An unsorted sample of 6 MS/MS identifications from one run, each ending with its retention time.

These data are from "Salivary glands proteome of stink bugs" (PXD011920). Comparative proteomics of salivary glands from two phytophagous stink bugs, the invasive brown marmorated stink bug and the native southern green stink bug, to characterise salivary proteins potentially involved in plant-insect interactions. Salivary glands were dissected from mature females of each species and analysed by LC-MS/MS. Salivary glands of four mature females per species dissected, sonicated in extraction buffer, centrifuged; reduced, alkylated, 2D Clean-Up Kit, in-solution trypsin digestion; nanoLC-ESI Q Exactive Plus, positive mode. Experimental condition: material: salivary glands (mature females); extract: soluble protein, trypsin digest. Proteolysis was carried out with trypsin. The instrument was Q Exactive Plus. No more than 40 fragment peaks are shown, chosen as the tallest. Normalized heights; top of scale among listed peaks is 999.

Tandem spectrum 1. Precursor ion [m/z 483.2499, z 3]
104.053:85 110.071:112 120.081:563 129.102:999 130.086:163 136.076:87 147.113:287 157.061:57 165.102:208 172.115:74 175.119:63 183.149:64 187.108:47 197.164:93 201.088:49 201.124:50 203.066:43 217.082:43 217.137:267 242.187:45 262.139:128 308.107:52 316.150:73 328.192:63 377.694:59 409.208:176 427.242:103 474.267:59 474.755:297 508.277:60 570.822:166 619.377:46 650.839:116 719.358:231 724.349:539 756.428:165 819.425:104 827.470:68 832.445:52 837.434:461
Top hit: FC[+57.0215]AEIAHAVSSKK
How sure: 99%
Interpreted peaks:
| m/z | ion |
|---|---|
| 110.071 | Imm-H |
| 120.081 | Imm-F |
| 129.102 | y1-H2O+ |
| 130.086 | y1-NH3+ |
| 147.113 | y1+ |
| 308.107 | b2+ |
| 570.822 | y11++ |
| 619.377 | y6+ |
| 650.839 | y12++ |
| 756.428 | y7+ |
| 827.470 | y8+ |
RT: 19.2 min

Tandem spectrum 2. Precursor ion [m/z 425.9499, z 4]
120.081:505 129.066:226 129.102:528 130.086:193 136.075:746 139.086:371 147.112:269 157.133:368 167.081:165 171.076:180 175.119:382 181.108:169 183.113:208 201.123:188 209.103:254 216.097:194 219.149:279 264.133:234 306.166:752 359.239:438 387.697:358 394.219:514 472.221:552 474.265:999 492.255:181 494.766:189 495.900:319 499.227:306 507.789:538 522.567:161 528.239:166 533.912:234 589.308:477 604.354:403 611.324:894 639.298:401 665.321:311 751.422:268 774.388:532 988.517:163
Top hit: TNAHC[+57.0215]ETLYHDIAR
How sure: 99%
Interpreted peaks:
| m/z | ion |
|---|---|
| 136.075 | Imm-Y |
| 175.119 | y1+ |
| 181.108 | int AH-CO |
| 209.103 | int AH |
| 216.097 | b2+ |
| 306.166 | y5++ |
| 359.239 | y3+ |
| 387.697 | y6++ |
| 472.221 | y11+++ |
| 474.265 | y4+ |
| 494.766 | y8++ |
| 495.900 | y12+++ |
| 533.912 | y13+++ |
| 611.324 | y5+ |
| 639.298 | y10++ |
| 774.388 | y6+ |
| 988.517 | y8+ |
RT: 19.6 min

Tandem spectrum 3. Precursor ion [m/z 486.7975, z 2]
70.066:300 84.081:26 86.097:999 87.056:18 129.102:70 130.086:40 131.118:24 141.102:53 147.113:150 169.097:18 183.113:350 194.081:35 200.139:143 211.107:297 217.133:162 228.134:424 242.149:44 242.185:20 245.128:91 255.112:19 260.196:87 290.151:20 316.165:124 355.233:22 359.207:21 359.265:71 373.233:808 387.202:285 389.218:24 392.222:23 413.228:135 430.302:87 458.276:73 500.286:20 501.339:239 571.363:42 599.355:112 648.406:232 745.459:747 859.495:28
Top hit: LNPFAAVLK
How sure: 99%
Interpreted peaks:
| m/z | ion |
|---|---|
| 70.066 | Imm-P |
| 84.081 | Imm-K-NH3 |
| 86.097 | Imm-L/I |
| 87.056 | Imm-N |
| 129.102 | y1-H2O+ |
| 130.086 | y1-NH3+ |
| 147.113 | y1+ |
| 200.139 | a2+ |
| 211.107 | b2-NH3+ |
| 217.133 | int PF-CO |
| 228.134 | b2+ |
| 242.149 | int AAV |
| 242.185 | y2-H2O+ |
| 245.128 | int PF |
| 260.196 | y2+ |
| 290.151 | int FAA |
| 316.165 | int PFA |
| 355.233 | int AAVL |
| 359.265 | y3+ |
| 373.233 | y7++ |
| 387.202 | int PFAA |
| 389.218 | int FAAV |
| 430.302 | y4+ |
| 501.339 | y5+ |
| 599.355 | int PFAAVL |
| 648.406 | y6+ |
| 745.459 | y7+ |
| 859.495 | y8+ |
RT: 43.4 min

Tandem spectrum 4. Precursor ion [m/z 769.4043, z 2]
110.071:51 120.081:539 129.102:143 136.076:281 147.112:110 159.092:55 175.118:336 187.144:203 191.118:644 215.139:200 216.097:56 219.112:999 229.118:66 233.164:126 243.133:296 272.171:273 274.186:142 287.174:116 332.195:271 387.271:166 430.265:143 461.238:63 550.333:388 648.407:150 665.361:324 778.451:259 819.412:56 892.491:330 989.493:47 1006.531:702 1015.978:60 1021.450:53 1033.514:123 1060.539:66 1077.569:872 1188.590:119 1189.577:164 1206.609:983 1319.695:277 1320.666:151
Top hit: AFIEANNLDYIVR
How sure: 99%
Interpreted peaks:
| m/z | ion |
|---|---|
| 120.081 | Imm-F |
| 136.076 | Imm-Y |
| 175.118 | y1+ |
| 191.118 | a2+ |
| 215.139 | int IE-CO |
| 219.112 | b2+ |
| 229.118 | int LD |
| 243.133 | int IE |
| 274.186 | y2+ |
| 332.195 | b3+ |
| 387.271 | y3+ |
| 461.238 | b4+ |
| 550.333 | y4+ |
| 665.361 | y5+ |
| 778.451 | y6+ |
| 892.491 | y7+ |
| 989.493 | y8-NH3+ |
| 1006.531 | y8+ |
| 1060.539 | y9-NH3+ |
| 1077.569 | y9+ |
| 1188.590 | y10-H2O+ |
| 1189.577 | y10-NH3+ |
| 1206.609 | y10+ |
| 1319.695 | y11+ |
RT: 42.8 min

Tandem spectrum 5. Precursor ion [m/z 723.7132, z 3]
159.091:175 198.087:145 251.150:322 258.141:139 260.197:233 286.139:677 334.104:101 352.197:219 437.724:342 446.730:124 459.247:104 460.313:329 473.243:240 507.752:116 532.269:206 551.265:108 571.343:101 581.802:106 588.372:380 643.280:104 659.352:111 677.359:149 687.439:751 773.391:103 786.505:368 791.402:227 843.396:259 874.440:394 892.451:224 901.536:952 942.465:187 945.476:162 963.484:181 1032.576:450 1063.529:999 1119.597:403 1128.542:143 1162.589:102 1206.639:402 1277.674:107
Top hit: IHTPDLGGTASSMDVVQSILK
How sure: 99%
Interpreted peaks:
| m/z | ion |
|---|---|
| 251.150 | b2+ |
| 260.197 | y2+ |
| 286.139 | int DLG |
| 334.104 | int SMD |
| 352.197 | b3+ |
| 437.724 | b9-H2O++ |
| 446.730 | b9++ |
| 460.313 | y4+ |
| 473.243 | b10-H2O++ |
| 571.343 | y5-NH3+ |
| 588.372 | y5+ |
| 659.352 | b6-H2O+ |
| 677.359 | b6+ |
| 687.439 | y6+ |
| 773.391 | b8-H2O+ |
| 786.505 | y7+ |
| 791.402 | b8+ |
| 874.440 | b9-H2O+ |
| 892.451 | b9+ |
| 901.536 | y8+ |
| 945.476 | b10-H2O+ |
| 963.484 | b10+ |
| 1032.576 | y9+ |
| 1119.597 | y10+ |
| 1206.639 | y11+ |
| 1277.674 | y12+ |
RT: 47.6 min

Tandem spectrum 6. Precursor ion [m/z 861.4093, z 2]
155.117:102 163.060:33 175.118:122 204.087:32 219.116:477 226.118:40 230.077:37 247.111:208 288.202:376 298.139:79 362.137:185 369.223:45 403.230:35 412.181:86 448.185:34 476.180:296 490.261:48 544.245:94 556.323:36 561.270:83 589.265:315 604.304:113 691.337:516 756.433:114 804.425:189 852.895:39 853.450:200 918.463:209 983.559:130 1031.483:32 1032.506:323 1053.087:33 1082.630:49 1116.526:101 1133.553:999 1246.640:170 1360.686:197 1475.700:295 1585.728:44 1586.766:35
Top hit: M[+15.9949]VDNITNNISNSDLR
How sure: 99%
Interpreted peaks:
| m/z | ion |
|---|---|
| 175.118 | y1+ |
| 219.116 | a2+ |
| 230.077 | int DN |
| 247.111 | b2+ |
| 288.202 | y2+ |
| 298.139 | b3-CH4SO+ |
| 362.137 | b3+ |
| 403.230 | y3+ |
| 412.181 | b4-CH4SO+ |
| 448.185 | a4+ |
| 476.180 | b4+ |
| 490.261 | y4+ |
| 561.270 | a5+ |
| 589.265 | b5+ |
| 604.304 | y5+ |
| 691.337 | y6+ |
| 804.425 | y7+ |
| 852.895 | prec-NH3++ |
| 918.463 | y8+ |
| 1031.483 | b9+ |
| 1032.506 | y9+ |
| 1116.526 | y10-NH3+ |
| 1133.553 | y10+ |
| 1246.640 | y11+ |
| 1360.686 | y12+ |
| 1475.700 | y13+ |
RT: 26.6 min